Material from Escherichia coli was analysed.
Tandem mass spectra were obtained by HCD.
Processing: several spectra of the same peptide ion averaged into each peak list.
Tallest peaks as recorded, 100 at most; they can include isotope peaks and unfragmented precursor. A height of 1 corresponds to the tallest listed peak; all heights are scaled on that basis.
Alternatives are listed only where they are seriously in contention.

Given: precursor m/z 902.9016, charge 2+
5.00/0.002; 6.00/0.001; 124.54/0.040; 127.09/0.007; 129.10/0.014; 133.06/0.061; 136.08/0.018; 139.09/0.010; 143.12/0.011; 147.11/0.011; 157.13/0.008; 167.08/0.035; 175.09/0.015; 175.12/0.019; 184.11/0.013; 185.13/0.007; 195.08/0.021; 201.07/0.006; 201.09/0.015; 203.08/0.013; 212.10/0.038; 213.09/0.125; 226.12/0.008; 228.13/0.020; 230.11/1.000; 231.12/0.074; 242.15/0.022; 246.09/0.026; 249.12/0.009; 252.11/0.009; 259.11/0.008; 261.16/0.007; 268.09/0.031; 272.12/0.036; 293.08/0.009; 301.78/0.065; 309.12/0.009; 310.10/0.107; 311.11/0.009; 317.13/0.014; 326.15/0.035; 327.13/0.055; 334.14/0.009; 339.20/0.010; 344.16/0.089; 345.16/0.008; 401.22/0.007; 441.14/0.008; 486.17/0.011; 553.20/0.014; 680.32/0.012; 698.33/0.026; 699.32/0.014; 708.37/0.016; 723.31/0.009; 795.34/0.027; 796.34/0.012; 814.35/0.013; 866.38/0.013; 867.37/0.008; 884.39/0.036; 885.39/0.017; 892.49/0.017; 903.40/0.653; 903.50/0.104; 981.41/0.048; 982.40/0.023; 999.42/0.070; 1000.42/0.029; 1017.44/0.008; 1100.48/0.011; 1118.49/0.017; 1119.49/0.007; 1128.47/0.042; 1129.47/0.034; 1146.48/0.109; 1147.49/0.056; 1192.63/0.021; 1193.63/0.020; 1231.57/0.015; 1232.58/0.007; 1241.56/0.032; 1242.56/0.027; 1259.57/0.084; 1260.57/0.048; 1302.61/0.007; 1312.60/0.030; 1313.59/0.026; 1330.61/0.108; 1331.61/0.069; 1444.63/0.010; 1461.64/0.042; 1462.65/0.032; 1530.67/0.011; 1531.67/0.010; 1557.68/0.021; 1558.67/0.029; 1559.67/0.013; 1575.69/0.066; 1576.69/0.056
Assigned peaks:
  133.06 y(1)
  230.11 y(2)
  344.16 y(3)
  334.14 b(3)
  698.33 b(6)
  884.39 b(8)
  999.42 b(9)
  1146.48 b(10)
  1259.57 b(11)
  1330.61 b(12)
  1461.64 b(13)
  1575.69 b(14)
  212.10 y(2)-H2O
  213.09 y(2)-NH3
  326.15 y(3)-H2O
  327.13 y(3)-NH3
  259.11 b(2)-H2O
  680.32 b(6)-H2O
  795.34 b(7)-H2O
  866.38 b(8)-H2O
  981.41 b(9)-H2O
  1128.47 b(10)-H2O
  1241.56 b(11)-H2O
  1312.60 b(12)-H2O
  1557.68 b(14)-H2O
  1558.67 b(14)-NH3
  249.12 a(2)
  1118.49 a(10)
  1231.57 a(11)
  1302.61 a(12)
  157.13 int LA-CO
  175.09 int AM-CO
  185.13 int LA
  203.08 int AM
  228.13 int IN
  246.09 int MN
  252.11 int NH
  261.16 int FL
  317.13 int AMN
  231.12 y(2) isotope
  345.16 y(3) isotope
  699.32 b(6) isotope
  796.34 b(7)-H2O isotope
  867.37 b(8)-H2O isotope
  885.39 b(8) isotope
  982.40 b(9)-H2O isotope
  1000.42 b(9) isotope
  1119.49 a(10) isotope
  1129.47 b(10)-H2O isotope
  1147.49 b(10) isotope
  1232.58 a(11) isotope
  1242.56 b(11)-H2O isotope
  1260.57 b(11) isotope
  1313.59 b(12)-H2O isotope
  1331.61 b(12) isotope
  1462.65 b(13) isotope
  1559.67 b(14)-NH3 isotope
  1576.69 b(14) isotope
Assignment: EFGINHDADFLAMNPN
Confidence: firm
Also possible: none
PTMs: none; Chemical formula: C79H113N21O26S; Bonds covered: 10 of 15; Taxon: Escherichia coli; Residues the ladder does not order: E1-G3, I4-H6, D7-A8